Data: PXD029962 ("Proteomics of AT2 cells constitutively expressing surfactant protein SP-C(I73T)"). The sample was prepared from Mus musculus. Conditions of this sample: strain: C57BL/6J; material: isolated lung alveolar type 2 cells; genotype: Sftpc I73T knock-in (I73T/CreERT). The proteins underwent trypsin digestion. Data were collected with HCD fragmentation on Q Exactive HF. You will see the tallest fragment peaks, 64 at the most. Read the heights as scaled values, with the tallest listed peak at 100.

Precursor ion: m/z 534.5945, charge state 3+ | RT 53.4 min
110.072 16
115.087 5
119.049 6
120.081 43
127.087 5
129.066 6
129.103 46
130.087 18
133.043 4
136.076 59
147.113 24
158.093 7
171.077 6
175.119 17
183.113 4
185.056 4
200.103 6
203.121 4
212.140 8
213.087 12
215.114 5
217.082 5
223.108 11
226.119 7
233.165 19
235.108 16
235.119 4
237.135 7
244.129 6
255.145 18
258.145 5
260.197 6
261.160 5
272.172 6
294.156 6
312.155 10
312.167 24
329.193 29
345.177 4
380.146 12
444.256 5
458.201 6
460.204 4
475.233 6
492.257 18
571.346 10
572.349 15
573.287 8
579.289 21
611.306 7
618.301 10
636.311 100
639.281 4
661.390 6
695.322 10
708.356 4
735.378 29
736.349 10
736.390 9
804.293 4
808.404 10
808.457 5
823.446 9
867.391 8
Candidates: {"IDKTDYMVGSYGPR": "confident"}
Precursor mass error: +3.8 ppm; Intensity explained: 49%; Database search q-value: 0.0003; Taxon: Mus musculus; Observed mass: 1600.762 Da
Assignments: 136.076 immonium Y, 158.093 y1-NH3, 175.119 y1, 217.082 int(TD), 244.129 int(DK), 255.145 y2-NH3, 272.172 y2, 312.167 y3-NH3, 329.193 y3, 345.177 int(DKT), 380.146 int(TDY), 460.204 int(DKTD), 475.233 y4-NH3, 492.257 y4, 573.287 b5, 579.289 y5, 618.301 y6-H2O, 636.311 y6, 708.356 a6, 735.378 y7, 736.349 b6, 867.391 b7